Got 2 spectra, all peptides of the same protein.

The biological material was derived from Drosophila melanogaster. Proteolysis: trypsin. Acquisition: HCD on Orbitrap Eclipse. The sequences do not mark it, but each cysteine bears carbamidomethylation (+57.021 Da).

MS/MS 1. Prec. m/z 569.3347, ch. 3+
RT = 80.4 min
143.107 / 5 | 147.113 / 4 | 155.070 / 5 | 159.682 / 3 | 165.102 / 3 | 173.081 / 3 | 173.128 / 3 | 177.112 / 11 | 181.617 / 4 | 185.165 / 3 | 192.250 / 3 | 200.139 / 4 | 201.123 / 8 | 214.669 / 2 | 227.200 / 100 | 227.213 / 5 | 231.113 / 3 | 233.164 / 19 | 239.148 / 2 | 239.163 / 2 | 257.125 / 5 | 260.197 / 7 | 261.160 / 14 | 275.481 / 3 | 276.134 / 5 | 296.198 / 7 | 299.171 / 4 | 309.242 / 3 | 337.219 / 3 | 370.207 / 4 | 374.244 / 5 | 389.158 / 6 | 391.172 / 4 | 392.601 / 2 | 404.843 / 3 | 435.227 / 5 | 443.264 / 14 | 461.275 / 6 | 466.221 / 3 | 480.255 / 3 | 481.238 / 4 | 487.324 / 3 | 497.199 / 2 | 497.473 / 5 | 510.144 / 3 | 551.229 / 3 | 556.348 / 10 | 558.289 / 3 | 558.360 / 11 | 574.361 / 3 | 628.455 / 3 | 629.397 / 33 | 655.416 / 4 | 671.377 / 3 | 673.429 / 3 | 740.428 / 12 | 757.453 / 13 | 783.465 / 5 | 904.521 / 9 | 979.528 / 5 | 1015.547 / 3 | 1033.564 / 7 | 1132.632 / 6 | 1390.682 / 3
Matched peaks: y_1 (147.113), IS-CO internal (173.128), IS internal (201.123), a_2 (233.164), AAN internal (257.125), y_2 (260.197), b_2 (261.160), FQ internal (276.134), ANI internal (299.171), AANI internal (370.207), b_3 (374.244), b_4-H2O (443.264), b_4 (461.275), y_4 (487.324), b_5-H2O (556.348), y_5 (558.360), b_5 (574.361), y_6 (629.397), b_6-H2O (655.416), b_6 (673.429), y_7-NH3 (740.428), y_7 (757.453), y_8 (904.521), y_9-H2O (1015.547), y_9 (1033.564), y_10 (1132.632)
Sequences that fit:
1) FIISIVEFQAANILK (confidence 99%)

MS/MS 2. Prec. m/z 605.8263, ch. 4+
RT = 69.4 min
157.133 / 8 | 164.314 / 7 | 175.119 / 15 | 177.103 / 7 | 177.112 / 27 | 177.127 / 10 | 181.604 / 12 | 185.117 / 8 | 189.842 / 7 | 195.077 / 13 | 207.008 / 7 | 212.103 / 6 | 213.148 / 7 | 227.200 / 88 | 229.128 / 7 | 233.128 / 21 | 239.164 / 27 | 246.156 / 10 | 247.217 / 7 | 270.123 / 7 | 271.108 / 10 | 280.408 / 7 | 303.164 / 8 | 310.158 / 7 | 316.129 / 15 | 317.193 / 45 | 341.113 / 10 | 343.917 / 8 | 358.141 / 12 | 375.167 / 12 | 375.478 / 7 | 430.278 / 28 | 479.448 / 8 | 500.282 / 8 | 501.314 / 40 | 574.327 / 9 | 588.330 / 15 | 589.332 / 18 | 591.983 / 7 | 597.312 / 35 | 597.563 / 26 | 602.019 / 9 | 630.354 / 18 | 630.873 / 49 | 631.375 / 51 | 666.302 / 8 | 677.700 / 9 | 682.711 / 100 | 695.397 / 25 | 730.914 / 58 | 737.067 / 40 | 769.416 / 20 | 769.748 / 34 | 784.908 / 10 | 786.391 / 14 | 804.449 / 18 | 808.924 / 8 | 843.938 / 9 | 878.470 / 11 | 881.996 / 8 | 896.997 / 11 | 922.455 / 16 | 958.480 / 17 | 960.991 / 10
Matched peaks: y_1 (175.119), b_2-NH3 (195.077), b_2 (212.103), y_2-NH3 (229.128), y_2 (246.156), y_3 (317.193), b_3-NH3 (358.141), b_3 (375.167), y_4 (430.278), y_5 (501.314), y_10++ (574.327), y_6 (630.354), y_11++ (630.873), y_11++ isotope (631.375), y_18+++ (682.711), y_12++ (695.397), y_13++ (730.914), y_19+++ (737.067), y_20+++ (769.416), y_20+++ isotope (769.748), y_14++ (804.449), y_8 (878.470), y_16++ (896.997)
Sequences that fit:
1) NPYPRNAFAELRITFEALAAR (confidence 99%)

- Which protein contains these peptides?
  Krueppel homolog 2 (Kr-h2, Q9V447).

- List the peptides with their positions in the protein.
  FIISIVEFQAANILK (169-183), NPYPRNAFAELRITFEALAAR (226-246).

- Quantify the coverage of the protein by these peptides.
  The sequence coverage is 36 of 276 residues, equal to 13%.